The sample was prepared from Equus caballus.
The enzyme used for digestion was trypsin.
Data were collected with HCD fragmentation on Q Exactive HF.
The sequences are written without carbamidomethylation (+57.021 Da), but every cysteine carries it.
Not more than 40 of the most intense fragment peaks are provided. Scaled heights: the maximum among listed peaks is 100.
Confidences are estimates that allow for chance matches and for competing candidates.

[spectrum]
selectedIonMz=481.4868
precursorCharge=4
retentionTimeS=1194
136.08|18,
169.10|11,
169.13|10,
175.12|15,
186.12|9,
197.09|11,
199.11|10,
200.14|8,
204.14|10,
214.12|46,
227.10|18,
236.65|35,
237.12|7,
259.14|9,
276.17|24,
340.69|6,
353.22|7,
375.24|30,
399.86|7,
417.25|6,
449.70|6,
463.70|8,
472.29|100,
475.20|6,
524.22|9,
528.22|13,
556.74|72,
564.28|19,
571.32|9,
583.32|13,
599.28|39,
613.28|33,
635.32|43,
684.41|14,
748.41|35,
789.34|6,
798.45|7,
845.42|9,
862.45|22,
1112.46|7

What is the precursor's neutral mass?
By the relation M = (m/z − 1.00728) × 4, M is 1921.918 Da.

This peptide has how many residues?
Residues: 16.

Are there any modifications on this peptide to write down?
No, none to report.

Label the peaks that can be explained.
136.08  imm(Y)
175.12  y1
199.11  internal PE-CO
227.10  internal PE
236.65  y4 2+
237.12  a2
259.14  y2-NH3
276.17  y2
340.69  y6-H2O 2+
375.24  y3
463.70  b7 2+
472.29  y4
528.22  b8 2+
556.74  b9 2+
583.32  y5-H2O
613.28  b10 2+
789.34  b6
1112.46  b9

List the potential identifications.
YTCHVQHEGLPEPVTR
Match probability: 0.99
Not ruled out: none
Probable co-eluting peptide: VNLAM(ox)NVGK, 2+, precursor 481.26. Ions: y2 204.14, b2 214.12, y4 417.25, y5 564.28, y6 635.32, y7 748.41, y8 862.45